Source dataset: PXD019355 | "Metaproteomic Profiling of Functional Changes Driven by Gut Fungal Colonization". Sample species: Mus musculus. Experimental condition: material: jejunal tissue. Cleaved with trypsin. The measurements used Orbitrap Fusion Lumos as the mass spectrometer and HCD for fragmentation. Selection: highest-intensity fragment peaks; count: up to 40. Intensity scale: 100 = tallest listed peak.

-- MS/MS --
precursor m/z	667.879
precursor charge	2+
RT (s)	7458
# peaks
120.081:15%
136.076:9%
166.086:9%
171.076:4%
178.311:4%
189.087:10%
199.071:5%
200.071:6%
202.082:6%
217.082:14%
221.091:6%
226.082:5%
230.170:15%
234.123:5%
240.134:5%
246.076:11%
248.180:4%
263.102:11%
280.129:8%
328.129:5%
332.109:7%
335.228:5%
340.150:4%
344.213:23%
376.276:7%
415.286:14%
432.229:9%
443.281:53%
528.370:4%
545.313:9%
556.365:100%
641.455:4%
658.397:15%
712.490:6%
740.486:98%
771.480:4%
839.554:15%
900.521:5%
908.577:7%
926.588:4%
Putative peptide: (tmt)-NVLLAVSENF - 99%
Modified residues: a TMT 6/10/11-plex tag on the N-terminus
Chemical formula: C58[13C]4H100N13[15N]O18
Share of listed intensity explained: 74%
Bonds covered: 8 of 9
Termini: one end was not made by the enzyme
Labelled peaks:
556.365	b3
740.486	b5
443.281	b2
344.213	b1
120.081	imm F
230.170	cleaved tag
839.554	b6
415.286	a2
217.082	internal SE
263.102	y2-NH3
189.087	internal SE-CO
166.086	y1
280.129	y2
908.577	b7-H2O
712.490	a5
199.071	internal SE-H2O
528.370	a3
926.588	b7